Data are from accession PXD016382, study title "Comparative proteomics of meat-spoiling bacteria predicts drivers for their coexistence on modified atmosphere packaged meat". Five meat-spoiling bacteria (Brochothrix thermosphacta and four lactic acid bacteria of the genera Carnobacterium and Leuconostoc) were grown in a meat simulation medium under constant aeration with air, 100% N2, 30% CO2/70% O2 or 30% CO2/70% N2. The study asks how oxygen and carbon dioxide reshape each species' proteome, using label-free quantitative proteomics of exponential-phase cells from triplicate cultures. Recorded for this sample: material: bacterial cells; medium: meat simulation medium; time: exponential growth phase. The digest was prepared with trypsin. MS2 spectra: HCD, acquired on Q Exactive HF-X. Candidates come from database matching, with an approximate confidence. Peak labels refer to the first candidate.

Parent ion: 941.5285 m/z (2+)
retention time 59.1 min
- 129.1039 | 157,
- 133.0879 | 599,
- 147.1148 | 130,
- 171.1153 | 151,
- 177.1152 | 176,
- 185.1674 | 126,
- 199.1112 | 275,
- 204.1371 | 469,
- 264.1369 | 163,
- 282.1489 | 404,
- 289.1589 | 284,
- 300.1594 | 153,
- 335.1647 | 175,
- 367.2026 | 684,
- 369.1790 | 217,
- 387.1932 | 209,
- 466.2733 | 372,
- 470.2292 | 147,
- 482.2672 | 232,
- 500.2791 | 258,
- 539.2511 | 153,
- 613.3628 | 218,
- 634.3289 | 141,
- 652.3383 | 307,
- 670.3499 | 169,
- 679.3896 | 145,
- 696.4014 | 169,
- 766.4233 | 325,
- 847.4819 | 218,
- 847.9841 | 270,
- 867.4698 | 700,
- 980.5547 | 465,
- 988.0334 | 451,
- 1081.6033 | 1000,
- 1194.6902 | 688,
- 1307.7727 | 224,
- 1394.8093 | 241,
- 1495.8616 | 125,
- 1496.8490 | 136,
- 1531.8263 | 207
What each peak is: 129.1039 [y1-H2O], 147.1148 [y1], 171.1153 [int TP-CO], 199.1112 [int TP], 204.1371 [y2], 282.1489 [int TPT-H2O], 300.1594 [int TPT], 367.2026 [y3], 369.1790 [b4-H2O], 387.1932 [b4], 466.2733 [y4], 470.2292 [b5-H2O], 482.2672 [y9-NH3 2+], 500.2791 [int PTTSL], 613.3628 [int PTTSLL], 670.3499 [b7-H2O], 679.3896 [y6], 766.4233 [y7], 847.4819 [y16 2+], 847.9841 [y16 2+ isotope], 867.4698 [y8], 980.5547 [y9], 1081.6033 [y10], 1194.6902 [y11], 1307.7727 [y12], 1394.8093 [y13], 1495.8616 [y14]
Putative IDs: {"STPTTSLLTITSNVVYGK": 0.99}
Molecular formula: C83H140N20O29
Calculated monoisotopic mass: 1881.0095 Da
Error: +17.5 ppm
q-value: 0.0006
Peptide ends: one end was not made by the enzyme